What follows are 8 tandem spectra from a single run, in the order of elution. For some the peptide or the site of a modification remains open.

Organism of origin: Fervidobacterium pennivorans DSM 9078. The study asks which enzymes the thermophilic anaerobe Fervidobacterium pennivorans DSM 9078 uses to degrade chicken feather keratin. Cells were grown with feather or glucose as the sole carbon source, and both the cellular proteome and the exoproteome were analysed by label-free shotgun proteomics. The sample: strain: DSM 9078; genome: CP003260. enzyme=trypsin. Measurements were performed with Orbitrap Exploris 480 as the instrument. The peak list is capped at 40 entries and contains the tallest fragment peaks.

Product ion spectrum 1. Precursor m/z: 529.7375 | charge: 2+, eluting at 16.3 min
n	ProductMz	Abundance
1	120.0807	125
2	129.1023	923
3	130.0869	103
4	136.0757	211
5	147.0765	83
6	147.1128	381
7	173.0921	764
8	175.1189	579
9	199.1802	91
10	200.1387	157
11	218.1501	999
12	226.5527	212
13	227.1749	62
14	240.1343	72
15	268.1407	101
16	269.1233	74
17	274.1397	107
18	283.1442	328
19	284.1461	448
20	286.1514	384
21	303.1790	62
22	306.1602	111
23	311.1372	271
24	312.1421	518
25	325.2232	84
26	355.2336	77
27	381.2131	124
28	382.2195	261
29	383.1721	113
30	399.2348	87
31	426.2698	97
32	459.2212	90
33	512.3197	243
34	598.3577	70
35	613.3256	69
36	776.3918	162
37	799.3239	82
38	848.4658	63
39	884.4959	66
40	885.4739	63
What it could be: unidentified

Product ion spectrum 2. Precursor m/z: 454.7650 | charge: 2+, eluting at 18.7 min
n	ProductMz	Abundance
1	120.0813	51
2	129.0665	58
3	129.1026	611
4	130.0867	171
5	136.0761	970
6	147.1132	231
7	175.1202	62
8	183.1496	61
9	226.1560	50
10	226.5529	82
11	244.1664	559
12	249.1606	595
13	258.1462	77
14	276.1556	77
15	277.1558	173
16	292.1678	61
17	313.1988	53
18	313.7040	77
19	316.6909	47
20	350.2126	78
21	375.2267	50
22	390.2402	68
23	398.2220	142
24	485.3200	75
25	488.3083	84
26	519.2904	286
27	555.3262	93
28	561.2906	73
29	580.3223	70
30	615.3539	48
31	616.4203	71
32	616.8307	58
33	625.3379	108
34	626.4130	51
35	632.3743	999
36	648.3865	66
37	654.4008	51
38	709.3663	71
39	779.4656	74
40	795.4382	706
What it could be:
- IYLSRKE (confidence 55%)
- other (confidence 45%)
Peak assignments: 276.1556 (y2) | 519.2904 (y4) | 632.3743 (y5) | 316.6909 (y5²⁺) | 795.4382 (y6) | 398.2220 (y6²⁺) | 277.1558 (b2) | 390.2402 (b3) | 258.1462 (y2-H2O) | 249.1606 (a2) | 485.3200 (internal LSRK) | 136.0761 (immonium Y)

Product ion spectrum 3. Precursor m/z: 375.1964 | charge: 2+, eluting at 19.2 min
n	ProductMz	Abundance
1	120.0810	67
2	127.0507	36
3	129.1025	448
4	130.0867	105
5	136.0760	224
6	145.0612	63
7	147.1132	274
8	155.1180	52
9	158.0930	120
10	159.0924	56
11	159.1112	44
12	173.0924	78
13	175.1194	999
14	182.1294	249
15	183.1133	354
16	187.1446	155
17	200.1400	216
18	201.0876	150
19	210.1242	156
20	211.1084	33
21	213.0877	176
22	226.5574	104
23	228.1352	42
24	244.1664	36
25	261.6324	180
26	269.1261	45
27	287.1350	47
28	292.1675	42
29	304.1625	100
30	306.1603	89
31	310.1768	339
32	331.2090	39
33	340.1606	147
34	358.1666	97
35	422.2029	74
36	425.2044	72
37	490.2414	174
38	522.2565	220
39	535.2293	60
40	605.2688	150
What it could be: unassigned

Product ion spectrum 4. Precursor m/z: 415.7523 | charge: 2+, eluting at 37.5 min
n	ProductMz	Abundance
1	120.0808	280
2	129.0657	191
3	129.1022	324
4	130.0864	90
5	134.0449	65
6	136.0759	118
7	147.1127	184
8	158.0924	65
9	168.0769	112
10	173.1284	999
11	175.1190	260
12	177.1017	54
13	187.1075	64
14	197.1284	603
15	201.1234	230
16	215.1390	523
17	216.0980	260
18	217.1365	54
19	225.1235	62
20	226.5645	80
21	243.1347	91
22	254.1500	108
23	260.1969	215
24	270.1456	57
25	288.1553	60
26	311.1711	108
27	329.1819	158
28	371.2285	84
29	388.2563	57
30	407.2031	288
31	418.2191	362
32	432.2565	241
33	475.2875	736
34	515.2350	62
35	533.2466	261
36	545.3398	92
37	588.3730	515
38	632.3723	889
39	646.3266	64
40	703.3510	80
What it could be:
- EILSQIK (confidence 95%)
PTMs: none
Precursor error: -1.0 ppm
Explained intensity: 34%
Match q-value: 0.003
Source protein: Phosphoenolpyruvate carboxykinase (Ferpe_0968, H9UC35)
Residues: 216-222
Peak assignments: 147.1127 (y1) | 260.1969 (y2) | 388.2563 (y3) | 475.2875 (y4) | 588.3730 (y5) | 243.1347 (b2) | 129.1022 (y1-H2O) | 130.0864 (y1-NH3) | 371.2285 (y3-NH3) | 225.1235 (b2-H2O) | 215.1390 (a2) | 311.1711 (internal LSQ-H2O) | 329.1819 (internal LSQ)
Another precursor seems to contribute: SISISVAR, 2+, precursor 416.75. Ions: 175.1190 (y1) | 201.1234 (b2) | 288.1553 (b3) | 432.2565 (y4) | 545.3398 (y5) | 632.3723 (y6)

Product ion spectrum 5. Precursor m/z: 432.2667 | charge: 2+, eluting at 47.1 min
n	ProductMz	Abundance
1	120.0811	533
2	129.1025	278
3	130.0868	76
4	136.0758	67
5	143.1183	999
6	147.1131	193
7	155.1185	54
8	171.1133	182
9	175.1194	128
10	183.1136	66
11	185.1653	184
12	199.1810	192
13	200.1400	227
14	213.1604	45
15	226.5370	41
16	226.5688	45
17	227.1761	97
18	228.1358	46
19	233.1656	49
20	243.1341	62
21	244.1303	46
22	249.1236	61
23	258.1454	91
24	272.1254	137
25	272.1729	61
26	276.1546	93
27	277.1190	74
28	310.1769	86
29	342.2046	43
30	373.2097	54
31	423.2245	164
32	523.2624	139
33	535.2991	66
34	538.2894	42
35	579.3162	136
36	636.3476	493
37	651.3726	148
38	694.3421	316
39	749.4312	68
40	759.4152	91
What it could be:
- VIIEVYK (confidence 80%)
- other (confidence 20%)
Peak assignments: 147.1131 (y1) | 310.1769 (y2) | 538.2894 (y4) | 651.3726 (y5) | 213.1604 (b2) | 129.1025 (y1-H2O) | 130.0868 (y1-NH3) | 185.1653 (a2) | 136.0758 (immonium Y)

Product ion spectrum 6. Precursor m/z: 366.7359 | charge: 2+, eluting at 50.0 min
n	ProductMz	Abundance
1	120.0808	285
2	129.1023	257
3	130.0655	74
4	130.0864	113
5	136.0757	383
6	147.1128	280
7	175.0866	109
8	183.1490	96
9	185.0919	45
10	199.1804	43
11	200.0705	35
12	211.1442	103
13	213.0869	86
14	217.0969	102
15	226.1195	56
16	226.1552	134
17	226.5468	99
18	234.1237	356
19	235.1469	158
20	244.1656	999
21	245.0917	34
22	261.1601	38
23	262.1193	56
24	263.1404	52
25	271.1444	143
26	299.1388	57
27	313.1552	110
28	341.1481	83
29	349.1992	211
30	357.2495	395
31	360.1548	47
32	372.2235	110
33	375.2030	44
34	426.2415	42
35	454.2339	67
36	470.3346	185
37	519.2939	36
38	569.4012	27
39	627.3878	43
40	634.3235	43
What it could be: no peptide assigned

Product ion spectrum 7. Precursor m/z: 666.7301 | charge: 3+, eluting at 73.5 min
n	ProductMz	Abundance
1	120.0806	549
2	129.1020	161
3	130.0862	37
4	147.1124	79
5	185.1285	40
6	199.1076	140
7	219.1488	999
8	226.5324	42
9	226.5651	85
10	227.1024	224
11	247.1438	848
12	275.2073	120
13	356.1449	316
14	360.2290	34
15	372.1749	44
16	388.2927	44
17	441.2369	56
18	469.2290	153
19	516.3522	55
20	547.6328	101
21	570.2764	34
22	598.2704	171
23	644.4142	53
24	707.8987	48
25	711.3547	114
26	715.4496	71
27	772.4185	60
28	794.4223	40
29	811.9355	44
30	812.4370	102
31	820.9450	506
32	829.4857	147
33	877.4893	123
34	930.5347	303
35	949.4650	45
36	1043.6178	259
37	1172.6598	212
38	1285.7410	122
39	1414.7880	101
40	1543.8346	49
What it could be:
- IAIIGATTNPQKFGNIVLK (confidence 30%)
- other (confidence 70%)
Peak assignments: 147.1124 (y1) | 185.1285 (b2) | 129.1020 (y1-H2O) | 130.0862 (y1-NH3) | 811.9355 (b16-NH3²⁺) | 120.0806 (immonium F)
Another precursor seems to contribute: FVIPEELELTNAQQIKK, 3+, precursor 667.37. Ions: 247.1438 (b2) | 275.2073 (y2) | 360.2290 (b3) | 388.2927 (y3) | 516.3522 (y4) | 715.4496 (y6) | 829.4857 (y7) | 930.5347 (y8) | 1043.6178 (y9) | 1172.6598 (y10) | 1285.7410 (y11) | 1414.7880 (y12) | 1543.8346 (y13)

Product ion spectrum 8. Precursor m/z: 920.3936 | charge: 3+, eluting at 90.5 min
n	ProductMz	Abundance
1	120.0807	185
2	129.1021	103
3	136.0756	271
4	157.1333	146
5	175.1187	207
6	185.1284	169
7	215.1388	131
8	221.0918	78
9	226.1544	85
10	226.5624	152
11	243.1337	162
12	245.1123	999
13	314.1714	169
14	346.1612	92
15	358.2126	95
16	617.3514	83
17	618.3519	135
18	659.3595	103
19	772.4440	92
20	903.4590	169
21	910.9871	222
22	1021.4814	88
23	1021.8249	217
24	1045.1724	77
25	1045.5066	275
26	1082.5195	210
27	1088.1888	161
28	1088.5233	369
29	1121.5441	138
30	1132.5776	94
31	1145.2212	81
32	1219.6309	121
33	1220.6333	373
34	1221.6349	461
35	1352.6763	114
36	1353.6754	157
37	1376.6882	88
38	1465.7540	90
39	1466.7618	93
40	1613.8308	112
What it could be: unidentified